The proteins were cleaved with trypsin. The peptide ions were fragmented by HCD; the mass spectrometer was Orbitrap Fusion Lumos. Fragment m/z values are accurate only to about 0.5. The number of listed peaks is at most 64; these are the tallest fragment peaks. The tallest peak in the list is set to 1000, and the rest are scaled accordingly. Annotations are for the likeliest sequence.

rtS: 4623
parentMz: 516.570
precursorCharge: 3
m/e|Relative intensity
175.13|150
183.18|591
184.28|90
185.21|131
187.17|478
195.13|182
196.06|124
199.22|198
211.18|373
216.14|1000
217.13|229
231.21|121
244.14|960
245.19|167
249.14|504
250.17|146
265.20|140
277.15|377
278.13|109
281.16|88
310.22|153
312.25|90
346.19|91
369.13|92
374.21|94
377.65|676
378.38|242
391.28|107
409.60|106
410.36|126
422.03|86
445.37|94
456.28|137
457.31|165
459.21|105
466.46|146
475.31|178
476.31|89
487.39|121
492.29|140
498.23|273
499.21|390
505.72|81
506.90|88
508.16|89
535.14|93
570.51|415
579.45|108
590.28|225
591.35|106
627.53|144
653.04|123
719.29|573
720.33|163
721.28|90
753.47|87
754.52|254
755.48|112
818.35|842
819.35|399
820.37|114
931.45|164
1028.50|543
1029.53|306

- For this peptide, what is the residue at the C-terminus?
  Arginine, written R.

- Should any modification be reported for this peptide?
  Yes. What should be reported: dioxidation on M10.

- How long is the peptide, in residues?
  Its length is 12 residues.

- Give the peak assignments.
  175.13 [y1+]; 216.14 [a2+]; 244.14 [b2+]; 312.25 [y2+]; 391.28 [b3+]; 457.31 [y7-H2O++ or y3-H2O+]; 466.46 [y7++]; 475.31 [y3+]; 492.29 [a4+]; 579.45 [y9++]; 590.28 [y4+]; 591.35 [y4+ isotope]; 653.04 [y10++]; 719.29 [y5+]; 720.33 [y5+ isotope]; 818.35 [y6+]; 819.35 [y6+ isotope]; 931.45 [y7+]; 1028.50 [y8+]; 1029.53 [y8+ isotope]

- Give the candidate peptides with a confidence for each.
    GWFEPIVEDM[Dioxidation]HR - 90%

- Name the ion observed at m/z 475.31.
  mz=475.31; ion=y3+; description=the last 3 residues (MHR), charge 1+

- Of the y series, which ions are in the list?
  y1, y2, y3, y4, y5, y6, y7, y8, y9 and y10.

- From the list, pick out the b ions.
  b2 and b3.